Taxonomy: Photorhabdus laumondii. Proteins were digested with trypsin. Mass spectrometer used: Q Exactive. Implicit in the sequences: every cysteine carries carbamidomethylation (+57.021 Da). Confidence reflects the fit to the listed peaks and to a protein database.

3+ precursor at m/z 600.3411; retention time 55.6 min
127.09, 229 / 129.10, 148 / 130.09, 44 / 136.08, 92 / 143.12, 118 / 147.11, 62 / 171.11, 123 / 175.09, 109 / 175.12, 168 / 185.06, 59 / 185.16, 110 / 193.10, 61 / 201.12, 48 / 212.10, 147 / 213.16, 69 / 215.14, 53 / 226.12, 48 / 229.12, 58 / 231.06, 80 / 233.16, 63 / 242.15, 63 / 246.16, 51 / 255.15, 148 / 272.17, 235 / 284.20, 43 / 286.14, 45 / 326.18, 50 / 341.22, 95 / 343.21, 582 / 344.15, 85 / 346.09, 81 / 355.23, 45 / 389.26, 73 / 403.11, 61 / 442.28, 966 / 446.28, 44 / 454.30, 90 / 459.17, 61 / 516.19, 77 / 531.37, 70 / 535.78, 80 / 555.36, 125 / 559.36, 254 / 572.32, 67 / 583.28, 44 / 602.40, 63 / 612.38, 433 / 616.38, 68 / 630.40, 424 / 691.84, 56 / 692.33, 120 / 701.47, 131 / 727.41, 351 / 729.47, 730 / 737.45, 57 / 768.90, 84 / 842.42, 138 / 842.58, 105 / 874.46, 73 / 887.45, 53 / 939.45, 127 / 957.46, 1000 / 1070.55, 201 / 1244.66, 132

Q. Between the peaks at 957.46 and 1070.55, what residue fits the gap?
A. Delta = 113.09; match: leucine or isoleucine (L/I) (residue mass 113.08).

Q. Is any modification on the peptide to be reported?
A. Yes, specifically deamidation on N9.

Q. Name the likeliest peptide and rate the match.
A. KFIGIAVIN(+0.98)DDGLVAPR
ID confidence: 99%
Close rivals: none close

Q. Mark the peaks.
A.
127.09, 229 ? / 129.10, 148 ? / 130.09, 44 ? / 136.08, 92 ? / 143.12, 118 internal-IG-28 / 147.11, 62 ? / 171.11, 123 internal-IG / 175.09, 109 ? / 175.12, 168 y1 / 185.06, 59 ? / 185.16, 110 internal-VI-28 / 193.10, 61 ? / 201.12, 48 internal-IN(+0.98)-28 / 212.10, 147 ? / 213.16, 69 internal-VI / 215.14, 53 ? / 226.12, 48 ? / 229.12, 58 internal-IN(+0.98) / 231.06, 80 internal-N(+0.98)D / 233.16, 63 ? / 242.15, 63 internal-GIA / 246.16, 51 ? / 255.15, 148 y2-17 / 272.17, 235 y2 / 284.20, 43 internal-IGI / 286.14, 45 internal-DGL / 326.18, 50 y3-17 / 341.22, 95 internal-GIAV / 343.21, 582 y3 / 344.15, 85 internal-IN(+0.98)D / 346.09, 81 internal-N(+0.98)DD / 355.23, 45 internal-IGIA / 389.26, 73 b3 / 403.11, 61 internal-N(+0.98)DDG / 442.28, 966 y4 / 446.28, 44 b4 / 454.30, 90 ? / 459.17, 61 internal-IN(+0.98)DD / 516.19, 77 ? / 531.37, 70 a5 / 535.78, 80 y10(2+) / 555.36, 125 y5 / 559.36, 254 b5 / 572.32, 67 ? / 583.28, 44 ? / 602.40, 63 a6 / 612.38, 433 y6 / 616.38, 68 ? / 630.40, 424 b6 / 691.84, 56 ? / 692.33, 120 ? / 701.47, 131 a7 / 727.41, 351 y7 / 729.47, 730 b7 / 737.45, 57 ? / 768.90, 84 ? / 842.42, 138 ? / 842.58, 105 ? / 874.46, 73 ? / 887.45, 53 ? / 939.45, 127 y9-18 / 957.46, 1000 y9 / 1070.55, 201 y10 / 1244.66, 132 b12

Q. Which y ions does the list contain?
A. y1, y2, y3, y4, y5, y6, y7, y9 and y10.

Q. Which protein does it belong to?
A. tRNA pseudouridine synthase B (truB, Q7MAY1), residues 291 to 307.

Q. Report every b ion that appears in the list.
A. b3, b4, b5, b6, b7 and b12.

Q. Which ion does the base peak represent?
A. What appears at m/z 957.46 is y9, namely the last 9 residues (NDDGLVAPR), charge 1+.